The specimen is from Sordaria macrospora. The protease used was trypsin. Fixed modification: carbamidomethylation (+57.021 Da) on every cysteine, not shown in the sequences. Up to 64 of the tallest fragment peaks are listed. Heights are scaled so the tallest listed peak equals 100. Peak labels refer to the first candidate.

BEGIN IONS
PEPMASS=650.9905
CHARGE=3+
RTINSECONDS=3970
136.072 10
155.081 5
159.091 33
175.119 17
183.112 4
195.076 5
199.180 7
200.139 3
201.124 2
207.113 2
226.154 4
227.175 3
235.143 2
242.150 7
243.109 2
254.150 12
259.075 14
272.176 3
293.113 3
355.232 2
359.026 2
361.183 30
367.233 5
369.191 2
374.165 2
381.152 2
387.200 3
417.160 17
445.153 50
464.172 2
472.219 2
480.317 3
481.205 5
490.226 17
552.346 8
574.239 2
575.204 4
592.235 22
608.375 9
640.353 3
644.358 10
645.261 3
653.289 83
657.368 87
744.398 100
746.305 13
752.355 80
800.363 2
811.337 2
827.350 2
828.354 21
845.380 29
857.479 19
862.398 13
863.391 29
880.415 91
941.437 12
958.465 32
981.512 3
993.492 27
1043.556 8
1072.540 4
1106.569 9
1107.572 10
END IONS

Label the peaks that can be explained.
- 175.119: y1
- 361.183: y3
- 490.226: y4
- 653.289: y5
- 752.355: y6
- 880.415: y7
- 993.492: y8
- 1106.569: y9
- 744.398: y13++
- 464.172: b4
- 592.235: b5
- 746.305: b7
- 845.380: b8
- 958.465: b9
- 472.219: y4-H2O
- 862.398: y7-H2O
- 863.391: y7-NH3
- 575.204: b5-NH3
- 828.354: b8-NH3
- 941.437: b9-NH3
- 207.113: a2
- 155.081: PG internal
- 199.180: LI-CO internal
- 227.175: LI internal
- 242.150: IQ internal
- 243.109: NQ internal
- 254.150: PGV internal
- 293.113: YE internal
- 355.232: LIQ internal
- 367.233: PGVL internal
- 480.317: PGVLI internal
- 608.375: PGVLIQ internal
- 1107.572: y9 13C

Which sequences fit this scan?
1. FSDNQPGVLIQVYEGER [0.99]

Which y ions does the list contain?
y1, y3, y4, y5, y6, y7, y8, y9 and y13.

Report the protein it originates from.
Heat shock protein 70 (SMACR_08900, A0A8S8ZGZ7), residues 430 to 446.